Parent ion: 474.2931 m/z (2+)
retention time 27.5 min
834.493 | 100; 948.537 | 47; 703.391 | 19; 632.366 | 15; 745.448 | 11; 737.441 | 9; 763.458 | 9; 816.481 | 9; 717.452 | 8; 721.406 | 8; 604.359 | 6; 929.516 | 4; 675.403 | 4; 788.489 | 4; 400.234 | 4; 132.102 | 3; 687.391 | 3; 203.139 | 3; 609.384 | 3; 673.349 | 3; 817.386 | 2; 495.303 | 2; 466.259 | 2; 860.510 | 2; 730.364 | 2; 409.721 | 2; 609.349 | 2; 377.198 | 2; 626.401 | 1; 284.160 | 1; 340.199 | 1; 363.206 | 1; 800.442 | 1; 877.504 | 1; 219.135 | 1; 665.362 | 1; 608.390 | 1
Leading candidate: IPQRLHAL (very high, 99%)
Precursor error: +0.4 ppm | Share of listed intensity explained: 58% | Bond coverage: 7 of 7 | Protein: SWI/SNF-related matrix-associated actin-dependent regulator of chromatin subfamily D member 1 (SMARCD1, Q96GM5) | Position in protein: 357-364 | Species: Homo sapiens | Precursor neutral mass: 946.572 Da
Identified fragments: [(834.493, "y7"), (632.366, "internal PQRLH"), (745.448, "b6"), (737.441, "y6"), (816.481, "b7"), (717.452, "a6"), (788.489, "a7"), (400.234, "b7-NH3++"), (132.102, "y1"), (203.139, "y2"), (609.384, "y5"), (495.303, "b4"), (340.199, "y3"), (608.390, "b5")]

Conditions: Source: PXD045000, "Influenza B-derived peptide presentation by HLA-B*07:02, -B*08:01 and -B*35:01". Sample organism: Homo sapiens. The peptides were measured without protease digestion. Recorded on Q Exactive.